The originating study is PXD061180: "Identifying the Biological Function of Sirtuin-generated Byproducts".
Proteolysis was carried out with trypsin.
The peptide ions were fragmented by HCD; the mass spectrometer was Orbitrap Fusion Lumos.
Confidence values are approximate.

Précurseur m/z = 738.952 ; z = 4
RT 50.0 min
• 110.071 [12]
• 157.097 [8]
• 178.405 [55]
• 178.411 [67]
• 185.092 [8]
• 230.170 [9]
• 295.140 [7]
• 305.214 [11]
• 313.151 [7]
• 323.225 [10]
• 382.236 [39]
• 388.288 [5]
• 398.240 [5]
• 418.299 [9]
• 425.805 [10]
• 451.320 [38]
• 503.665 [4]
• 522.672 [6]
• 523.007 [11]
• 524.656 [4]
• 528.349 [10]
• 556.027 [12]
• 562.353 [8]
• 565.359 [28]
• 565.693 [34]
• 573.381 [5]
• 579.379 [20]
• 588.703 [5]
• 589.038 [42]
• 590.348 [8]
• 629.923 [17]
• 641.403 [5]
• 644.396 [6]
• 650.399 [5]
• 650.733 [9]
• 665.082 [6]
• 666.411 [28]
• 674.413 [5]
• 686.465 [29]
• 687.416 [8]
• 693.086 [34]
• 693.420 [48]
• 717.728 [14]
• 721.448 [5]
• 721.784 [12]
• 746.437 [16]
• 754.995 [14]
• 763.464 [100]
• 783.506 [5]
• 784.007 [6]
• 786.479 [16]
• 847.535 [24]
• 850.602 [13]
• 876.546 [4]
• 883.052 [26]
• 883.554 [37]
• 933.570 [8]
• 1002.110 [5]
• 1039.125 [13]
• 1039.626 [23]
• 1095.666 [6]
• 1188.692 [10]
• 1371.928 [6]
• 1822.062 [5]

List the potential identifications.
[+304.2071]-LK[+304.2071]PPTLIHGQAPSAGLPSQK[+304.2071]
Certainty: near certain

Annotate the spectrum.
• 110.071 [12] [immonium H]
• 157.097 [8] [internal-PS-28]
• 178.405 [55] [unknown]
• 178.411 [67] [unknown]
• 185.092 [8] [internal-PS]
• 230.170 [9] [unknown]
• 295.140 [7] [internal-PSQ-18]
• 305.214 [11] [cleaved tag]
• 313.151 [7] [internal-PSQ]
• 323.225 [10] [unknown]
• 382.236 [39] [y4^2]
• 388.288 [5] [unknown]
• 398.240 [5] [unknown]
• 418.299 [9] [b1]
• 425.805 [10] [b2^2]
• 451.320 [38] [y1]
• 503.665 [4] [b8^3]
• 522.672 [6] [b9^3]
• 523.007 [11] [b9^3 13C]
• 524.656 [4] [unknown]
• 528.349 [10] [unknown]
• 556.027 [12] [unknown]
• 562.353 [8] [y2-17]
• 565.359 [28] [b10^3]
• 565.693 [34] [b10^3 13C]
• 573.381 [5] [b5^2]
• 579.379 [20] [y2]
• 588.703 [5] [unknown]
• 589.038 [42] [b11^3]
• 590.348 [8] [unknown]
• 629.923 [17] [b6^2]
• 641.403 [5] [unknown]
• 644.396 [6] [unknown]
• 650.399 [5] [b13^3]
• 650.733 [9] [b13^3 13C]
• 665.082 [6] [unknown]
• 666.411 [28] [y3]
• 674.413 [5] [unknown]
• 686.465 [29] [b7^2]
• 687.416 [8] [unknown]
• 693.086 [34] [b15^3]
• 693.420 [48] [b15^3 13C]
• 717.728 [14] [unknown]
• 721.448 [5] [unknown]
• 721.784 [12] [unknown]
• 746.437 [16] [y4-17]
• 754.995 [14] [b8^2]
• 763.464 [100] [y4]
• 783.506 [5] [b9^2]
• 784.007 [6] [b9^2 13C]
• 786.479 [16] [unknown]
• 847.535 [24] [b10^2]
• 850.602 [13] [b2]
• 876.546 [4] [y5]
• 883.052 [26] [b11^2]
• 883.554 [37] [b11^2 13C]
• 933.570 [8] [y6]
• 1002.110 [5] [b14-17^2]
• 1039.125 [13] [b15^2]
• 1039.626 [23] [b15^2 13C]
• 1095.666 [6] [b16^2]
• 1188.692 [10] [y9]
• 1371.928 [6] [b7]
• 1822.062 [5] [unknown]

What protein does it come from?
Ran-binding protein 3 (RANBP3, Q9H6Z4), residues 144 to 163.

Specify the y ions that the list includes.
y1, y2, y3, y4, y5, y6 and y9.

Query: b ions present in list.
b1, b2, b5, b6, b7, b8, b9, b10, b11, b13, b15 and b16.

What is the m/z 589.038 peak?
The peak at m/z 589.038 belongs to b11^3, i.e. the first 11 residues (LKPPTLIHGQA), charge 3+.